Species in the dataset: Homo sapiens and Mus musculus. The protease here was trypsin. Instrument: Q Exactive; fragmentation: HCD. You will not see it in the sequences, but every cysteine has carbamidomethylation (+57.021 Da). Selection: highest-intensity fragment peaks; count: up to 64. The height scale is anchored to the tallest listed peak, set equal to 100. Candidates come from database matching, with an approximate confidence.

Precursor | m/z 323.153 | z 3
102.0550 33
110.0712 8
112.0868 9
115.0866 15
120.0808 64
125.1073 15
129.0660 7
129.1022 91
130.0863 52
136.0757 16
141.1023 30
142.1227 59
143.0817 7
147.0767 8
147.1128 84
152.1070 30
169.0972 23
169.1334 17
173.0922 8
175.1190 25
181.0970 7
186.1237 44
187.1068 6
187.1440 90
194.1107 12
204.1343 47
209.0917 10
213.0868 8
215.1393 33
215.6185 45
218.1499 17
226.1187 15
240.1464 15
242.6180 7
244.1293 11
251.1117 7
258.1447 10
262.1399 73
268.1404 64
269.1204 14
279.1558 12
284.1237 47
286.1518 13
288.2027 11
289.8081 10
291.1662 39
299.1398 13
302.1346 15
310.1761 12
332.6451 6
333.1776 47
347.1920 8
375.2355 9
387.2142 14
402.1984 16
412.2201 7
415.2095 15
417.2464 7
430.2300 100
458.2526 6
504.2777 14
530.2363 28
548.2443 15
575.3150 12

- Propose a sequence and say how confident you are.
  ERFDESGK
Conf.: 0.99
Alternative assignments: none found

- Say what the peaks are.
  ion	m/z
a1	102.0550
R-NH3 immonium	112.0868
F immonium	120.0808
y1-H2O	129.1022
y1-NH3	130.0863
y1	147.1128
y2-H2O	186.1237
y2-NH3	187.1068
y2	204.1343
b2-H2O	268.1404
b2	286.1518
y3	291.1662
y4-H2O	402.1984
b3-H2O	415.2095
b4-H2O	530.2363
b4	548.2443

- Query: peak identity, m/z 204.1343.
  Peak at m/z 204.1343, assigned y2: the last 2 residues (GK), charge 1+.

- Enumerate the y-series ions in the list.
  y1, y2 and y3.